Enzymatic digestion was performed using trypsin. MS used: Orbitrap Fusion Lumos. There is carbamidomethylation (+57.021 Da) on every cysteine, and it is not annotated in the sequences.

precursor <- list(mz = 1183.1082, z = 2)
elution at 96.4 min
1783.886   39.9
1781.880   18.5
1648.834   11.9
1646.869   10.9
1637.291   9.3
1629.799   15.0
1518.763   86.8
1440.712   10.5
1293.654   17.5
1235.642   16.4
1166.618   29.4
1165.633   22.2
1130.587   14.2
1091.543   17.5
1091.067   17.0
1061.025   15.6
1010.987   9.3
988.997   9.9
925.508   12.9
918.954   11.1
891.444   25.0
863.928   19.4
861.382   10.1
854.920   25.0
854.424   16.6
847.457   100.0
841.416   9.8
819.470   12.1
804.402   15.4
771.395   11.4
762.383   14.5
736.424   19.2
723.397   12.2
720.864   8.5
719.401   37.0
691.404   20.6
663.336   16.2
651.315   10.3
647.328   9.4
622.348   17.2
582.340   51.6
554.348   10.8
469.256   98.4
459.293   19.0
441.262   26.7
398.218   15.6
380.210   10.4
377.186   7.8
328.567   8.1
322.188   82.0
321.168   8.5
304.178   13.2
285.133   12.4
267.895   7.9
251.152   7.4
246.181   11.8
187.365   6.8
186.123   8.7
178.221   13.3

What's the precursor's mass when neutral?
Take the m/z, subtract 1.00728, multiply what remains by 2, and you get 2364.202 Da.

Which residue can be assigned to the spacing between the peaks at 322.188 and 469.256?
Measured gap 147.068 versus residue mass 147.068: a match to phenylalanine (F).

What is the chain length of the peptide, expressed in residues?
The peptide is 19 residues long.

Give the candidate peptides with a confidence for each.
AIHFIHQPWYFTTTYNVVK, 0.99

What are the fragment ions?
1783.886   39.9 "y(14)"
1781.880   18.5 "n/a"
1648.834   11.9 "n/a"
1646.869   10.9 "n/a"
1637.291   9.3 "n/a"
1629.799   15.0 "y(13)-17"
1518.763   86.8 "y(12)"
1440.712   10.5 "b(11)"
1293.654   17.5 "b(10)"
1235.642   16.4 "y(10)"
1166.618   29.4 "n/a"
1165.633   22.2 "n/a"
1130.587   14.2 "b(9)"
1091.543   17.5 "n/a"
1091.067   17.0 "n/a"
1061.025   15.6 "n/a"
1010.987   9.3 "b(16)^2"
988.997   9.9 "n/a"
925.508   12.9 "y(8)"
918.954   11.1 "n/a"
891.444   25.0 "n/a"
863.928   19.4 "b(14)-17^2"
861.382   10.1 "n/a"
854.920   25.0 "n/a"
854.424   16.6 "n/a"
847.457   100.0 "b(7)"
841.416   9.8 "n/a"
819.470   12.1 "n/a"
804.402   15.4 "n/a"
771.395   11.4 "b(12)^2"
762.383   14.5 "b(12)-18^2"
736.424   19.2 "n/a"
723.397   12.2 "y(6)"
720.864   8.5 "b(11)^2"
719.401   37.0 "b(6)"
691.404   20.6 "a(6)"
663.336   16.2 "n/a"
651.315   10.3 "n/a"
647.328   9.4 "b(10)^2"
622.348   17.2 "y(5)"
582.340   51.6 "b(5)"
554.348   10.8 "a(5)"
469.256   98.4 "b(4)"
459.293   19.0 "y(4)"
441.262   26.7 "a(4)"
398.218   15.6 "internal-IHF"
380.210   10.4 "n/a"
377.186   7.8 "n/a"
328.567   8.1 "n/a"
322.188   82.0 "b(3)"
321.168   8.5 "n/a"
304.178   13.2 "b(3)-18"
285.133   12.4 "internal-HF"
267.895   7.9 "n/a"
251.152   7.4 "internal-IH"
246.181   11.8 "y(2)"
187.365   6.8 "n/a"
186.123   8.7 "n/a"
178.221   13.3 "n/a"

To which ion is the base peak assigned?
m/z 847.457 is identified as b(7), representing the first 7 residues (AIHFIHQ), charge 1+.

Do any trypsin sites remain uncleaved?
No missed sites.

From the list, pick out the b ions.
b3, b4, b5, b6, b7, b9, b10, b11, b12 and b16.